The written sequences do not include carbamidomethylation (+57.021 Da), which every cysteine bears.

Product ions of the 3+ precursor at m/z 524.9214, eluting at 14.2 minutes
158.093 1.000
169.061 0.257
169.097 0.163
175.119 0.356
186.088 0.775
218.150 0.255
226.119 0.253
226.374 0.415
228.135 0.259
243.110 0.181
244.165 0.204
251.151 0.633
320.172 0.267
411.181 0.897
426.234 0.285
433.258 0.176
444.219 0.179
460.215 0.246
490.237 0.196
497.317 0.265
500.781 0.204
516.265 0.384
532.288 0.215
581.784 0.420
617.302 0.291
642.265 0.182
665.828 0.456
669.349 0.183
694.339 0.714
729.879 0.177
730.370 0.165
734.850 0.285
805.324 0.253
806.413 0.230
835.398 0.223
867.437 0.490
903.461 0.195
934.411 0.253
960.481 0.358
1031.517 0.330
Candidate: NAGPAMAGPHHWQAK
Confidence: 0.99
Competing matches: n/a
Molecular formula: C69H101N23O18S; Mass error: +0.5 ppm; Bond coverage: 11 of 14; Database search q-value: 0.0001; From protein: Protein FAM83G (FAM83G, A6ND36); Protein positions: 733-747; Measured neutral mass: 1571.742 Da
Peaks accounted for: y2 = 218.150; y4 = 532.288; y5 = 669.349; y6 = 806.413; y7 = 903.461; y8 = 960.481; y9 = 1031.517; y9^2+ = 516.265; y10^2+ = 581.784; y11^2+ = 617.302; y12^2+ = 665.828; y12^3+ = 444.219; y13^2+ = 694.339; b2 = 186.088; b3 = 243.110; b2-17 = 169.061; a2 = 158.093; internal PA = 169.097; internal AGP = 226.119

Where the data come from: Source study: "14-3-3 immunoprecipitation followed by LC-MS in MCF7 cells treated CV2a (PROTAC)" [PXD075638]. The sample is from Homo sapiens. Conditions of this sample: strain: MCF7; material: cells; extract: pan-14-3-3 immunoprecipitation. Proteins were subjected to digestion with trypsin. Data were collected with HCD fragmentation on Orbitrap Exploris 480.